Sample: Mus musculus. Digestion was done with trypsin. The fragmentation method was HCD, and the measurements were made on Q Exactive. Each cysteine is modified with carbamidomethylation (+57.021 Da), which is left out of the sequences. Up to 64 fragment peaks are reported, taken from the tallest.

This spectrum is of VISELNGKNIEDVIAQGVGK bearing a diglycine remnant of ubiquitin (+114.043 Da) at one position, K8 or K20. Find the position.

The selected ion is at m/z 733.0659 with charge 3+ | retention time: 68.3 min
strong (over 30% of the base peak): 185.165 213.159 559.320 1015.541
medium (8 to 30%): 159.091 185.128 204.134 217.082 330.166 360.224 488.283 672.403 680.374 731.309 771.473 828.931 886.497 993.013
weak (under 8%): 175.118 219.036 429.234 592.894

The site of modification is K8; the peptide is VISELNGK[GG]NIEDVIAQGVGK. Localization to K8 is in line with y(6) at 559.320, y(7) at 672.403 and y(10) at 1015.541; localization to K20 is not.

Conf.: 99%
Assigned peaks:
ion	m/z
int IA	185.128
a(2)	185.165
y(2)	204.134
b(2)	213.159
int SE	217.082
int ISE	330.166
y(4)	360.224
b(4)	429.234
y(5)	488.283
y(6)	559.320
y(7)	672.403
y(8)	771.473
y(9)	886.497
y(18)++	993.013
y(10)	1015.541